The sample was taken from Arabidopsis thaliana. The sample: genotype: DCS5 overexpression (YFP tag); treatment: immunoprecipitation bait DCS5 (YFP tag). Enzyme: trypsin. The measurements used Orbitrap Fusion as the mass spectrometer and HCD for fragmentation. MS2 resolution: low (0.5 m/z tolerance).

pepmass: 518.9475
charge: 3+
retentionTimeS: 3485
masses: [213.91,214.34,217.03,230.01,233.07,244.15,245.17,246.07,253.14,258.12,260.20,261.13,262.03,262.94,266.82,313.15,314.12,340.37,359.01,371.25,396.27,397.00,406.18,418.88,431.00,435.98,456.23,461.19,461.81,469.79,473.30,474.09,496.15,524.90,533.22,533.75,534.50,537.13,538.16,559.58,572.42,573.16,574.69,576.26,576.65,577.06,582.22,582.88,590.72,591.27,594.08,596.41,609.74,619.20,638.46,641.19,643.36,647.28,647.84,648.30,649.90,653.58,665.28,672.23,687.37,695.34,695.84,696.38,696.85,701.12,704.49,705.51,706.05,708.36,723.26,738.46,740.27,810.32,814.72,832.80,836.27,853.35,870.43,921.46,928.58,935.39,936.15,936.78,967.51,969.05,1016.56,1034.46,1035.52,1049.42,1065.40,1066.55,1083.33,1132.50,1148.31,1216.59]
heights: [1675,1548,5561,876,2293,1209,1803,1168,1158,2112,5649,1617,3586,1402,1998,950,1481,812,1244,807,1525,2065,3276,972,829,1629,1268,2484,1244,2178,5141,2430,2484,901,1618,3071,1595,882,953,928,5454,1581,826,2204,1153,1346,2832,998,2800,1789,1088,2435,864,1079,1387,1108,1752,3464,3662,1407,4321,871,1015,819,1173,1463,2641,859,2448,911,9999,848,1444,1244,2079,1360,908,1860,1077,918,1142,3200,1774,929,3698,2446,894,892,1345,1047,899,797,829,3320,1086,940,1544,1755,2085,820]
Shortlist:
1. FNIDHNELVNVIK (prob. 0.99)
Formula: C70H111N19O21
Bond coverage: 9 of 12
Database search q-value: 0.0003
From protein: Phenylalanine--tRNA ligase alpha subunit, cytoplasmic (At4g39280, Q9T034)
Cleavage: one end was not made by the enzyme
What each peak is: 244.15 (b2-H2O), 260.20 (y2), 262.03 (b2), 314.12 (b5²⁺), 371.25 (b6²⁺), 435.98 (b7²⁺), 473.30 (y4), 533.75 (y9²⁺), 572.42 (y5), 647.84 (y11²⁺), 704.49 (y12²⁺), 870.43 (b7), 928.58 (y8)